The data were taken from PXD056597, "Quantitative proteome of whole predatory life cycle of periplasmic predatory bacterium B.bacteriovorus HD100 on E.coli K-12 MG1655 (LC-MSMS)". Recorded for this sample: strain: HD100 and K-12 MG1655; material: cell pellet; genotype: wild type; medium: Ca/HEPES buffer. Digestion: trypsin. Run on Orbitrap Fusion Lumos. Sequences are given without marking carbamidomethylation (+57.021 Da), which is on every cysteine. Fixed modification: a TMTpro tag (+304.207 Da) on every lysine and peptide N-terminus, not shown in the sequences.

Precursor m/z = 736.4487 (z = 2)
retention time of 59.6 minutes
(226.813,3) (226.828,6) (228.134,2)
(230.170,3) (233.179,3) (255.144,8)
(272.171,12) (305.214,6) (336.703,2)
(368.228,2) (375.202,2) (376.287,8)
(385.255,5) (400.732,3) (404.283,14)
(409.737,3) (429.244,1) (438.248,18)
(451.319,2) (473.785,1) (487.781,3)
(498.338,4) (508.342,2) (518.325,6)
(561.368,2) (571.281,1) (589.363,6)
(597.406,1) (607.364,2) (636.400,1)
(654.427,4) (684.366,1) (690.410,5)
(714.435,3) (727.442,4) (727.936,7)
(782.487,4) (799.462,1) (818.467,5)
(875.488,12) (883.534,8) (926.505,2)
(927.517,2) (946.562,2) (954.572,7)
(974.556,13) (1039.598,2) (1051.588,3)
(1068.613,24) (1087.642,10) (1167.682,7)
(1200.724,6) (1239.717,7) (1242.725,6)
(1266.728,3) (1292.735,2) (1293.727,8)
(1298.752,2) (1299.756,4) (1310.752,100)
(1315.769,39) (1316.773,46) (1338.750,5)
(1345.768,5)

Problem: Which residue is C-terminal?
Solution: That is arginine (R).

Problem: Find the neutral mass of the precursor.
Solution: 1470.883 Da, calculated as (m/z − 1.00728) × 2.

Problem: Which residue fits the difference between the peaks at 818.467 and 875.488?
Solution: That is a gap of 57.021, so it matches glycine (G) (residue mass 57.021).

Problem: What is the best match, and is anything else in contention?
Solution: VNATQGVIIPR [firm, 99%]

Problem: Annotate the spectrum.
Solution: 255.144 y2-NH3, 272.171 y2, 305.214 intact tag, 368.228 y3-NH3, 376.287 a1, 385.255 y3, 404.283 b1, 498.338 y4, 518.325 b2, 561.368 a3, 589.363 b3, 597.406 y5, 654.427 y6, 690.410 b4, 727.442 precursor-H2O++, 727.936 precursor-NH3++, 782.487 y7, 818.467 b5, 875.488 b6, 883.534 y8, 946.562 a7, 954.572 y9, 974.556 b7, 1051.588 y10-NH3, 1068.613 y10, 1087.642 b8, 1200.724 b9